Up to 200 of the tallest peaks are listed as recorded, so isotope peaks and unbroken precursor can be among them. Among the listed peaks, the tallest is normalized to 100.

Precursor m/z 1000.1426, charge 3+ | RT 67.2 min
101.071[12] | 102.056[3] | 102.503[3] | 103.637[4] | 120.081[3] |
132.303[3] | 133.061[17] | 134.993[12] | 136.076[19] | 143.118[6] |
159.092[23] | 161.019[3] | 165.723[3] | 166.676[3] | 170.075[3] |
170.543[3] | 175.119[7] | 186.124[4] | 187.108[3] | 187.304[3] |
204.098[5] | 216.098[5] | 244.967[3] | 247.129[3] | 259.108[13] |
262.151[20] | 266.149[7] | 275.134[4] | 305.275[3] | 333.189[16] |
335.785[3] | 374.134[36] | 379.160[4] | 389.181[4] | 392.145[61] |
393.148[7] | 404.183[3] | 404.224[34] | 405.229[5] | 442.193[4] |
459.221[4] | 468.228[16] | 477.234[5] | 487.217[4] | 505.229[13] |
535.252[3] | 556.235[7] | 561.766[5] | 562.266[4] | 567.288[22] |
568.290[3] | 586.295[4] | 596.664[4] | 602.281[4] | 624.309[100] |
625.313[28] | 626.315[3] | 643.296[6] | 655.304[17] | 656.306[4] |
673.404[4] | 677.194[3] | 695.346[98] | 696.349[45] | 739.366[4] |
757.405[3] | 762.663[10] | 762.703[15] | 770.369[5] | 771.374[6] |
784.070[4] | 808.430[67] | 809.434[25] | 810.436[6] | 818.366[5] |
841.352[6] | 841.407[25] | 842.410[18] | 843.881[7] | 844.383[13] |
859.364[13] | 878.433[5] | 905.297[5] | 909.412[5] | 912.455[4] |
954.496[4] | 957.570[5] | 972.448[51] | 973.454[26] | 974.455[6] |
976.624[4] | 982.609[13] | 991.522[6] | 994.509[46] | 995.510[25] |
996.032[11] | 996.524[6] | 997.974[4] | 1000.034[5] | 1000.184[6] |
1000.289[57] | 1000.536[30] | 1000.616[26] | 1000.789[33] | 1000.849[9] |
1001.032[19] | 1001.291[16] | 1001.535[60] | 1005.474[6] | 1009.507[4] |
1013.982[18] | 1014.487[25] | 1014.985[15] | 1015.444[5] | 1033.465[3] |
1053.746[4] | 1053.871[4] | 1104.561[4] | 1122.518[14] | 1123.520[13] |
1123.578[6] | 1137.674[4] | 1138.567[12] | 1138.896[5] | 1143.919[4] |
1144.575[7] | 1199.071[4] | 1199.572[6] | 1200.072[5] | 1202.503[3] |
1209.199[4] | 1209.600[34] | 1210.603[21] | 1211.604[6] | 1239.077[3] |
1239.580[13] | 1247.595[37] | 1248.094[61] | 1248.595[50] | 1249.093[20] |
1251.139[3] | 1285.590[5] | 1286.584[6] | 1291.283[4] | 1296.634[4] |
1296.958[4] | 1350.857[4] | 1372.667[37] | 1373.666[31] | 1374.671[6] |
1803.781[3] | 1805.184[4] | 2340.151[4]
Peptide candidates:
  EFDLPPAAMPNTENVYSQWLAGYAASR | 99%
Chemical formula: C135H196N34O42S | Monoisotopic mass: 2997.3967 Da | Error: +3.1 ppm | Bond coverage: 17 of 26 | Source protein: BCL11 transcription factor A (BCL11A, Q9H165) | Location: 641-667 | Species: Homo sapiens | Observed mass: 2997.406 Da | Residues whose order the peaks leave open: E1-D3, P6-A7, P10-V15, S17-Q18
Peaks accounted for:
ion	m/z
Q immonium	101.071
a1	102.056
F immonium	120.081
Y immonium	136.076
W immonium	159.092
y1	175.119
internal NT	216.098
b2-18	259.108
y2	262.151
internal PPA	266.149
y3	333.189
b3-18	374.134
internal YSQ	379.160
b3	392.145
b3+i	393.148
y4	404.224
y4+i	405.229
internal PNTE	442.193
internal PPAAM	468.228
a4	477.234
b4-18	487.217
b4	505.229
internal PNTEN	556.235
y5	567.288
y5+i	568.290
b5	602.281
y6	624.309
y6+i	625.313
y6+2i	626.315
internal PNTENV	655.304
internal PNTENV+i	656.306
y7	695.346
y7+i	696.349
b7	770.369
y8	808.430
y8+i	809.434
y8+2i	810.436
b8	841.407
b8+i	842.410
b9	972.448
b9+i	973.454
b9+2i	974.455
y9	994.509
y9+i	995.510
y18-17(2+)	1005.474
y18(2+)	1013.982
y18(2+)+i	1014.487
y18(2+)+2i	1014.985
y10-18	1104.561
y22(2+)	1199.071
y22(2+)+i	1199.572
y22(2+)+2i	1200.072
y11	1209.600
y11+i	1210.603
y11+2i	1211.604
y23-17(2+)	1239.077
y23(2+)	1247.595
y23(2+)+i	1248.094
y23(2+)+2i	1248.595
y23(2+)+3i	1249.093
y12	1372.667
y12+i	1373.666
y12+2i	1374.671

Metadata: Origin (species): Homo sapiens. Recorded for this sample: strain: U2OS; material: cells; extract: SUMO-modified peptides enriched; method: Q Exactive HF, fractionated; fraction: fraction 5. Peptides were produced with trypsin as the protease. Tandem mass spectra were obtained by HCD.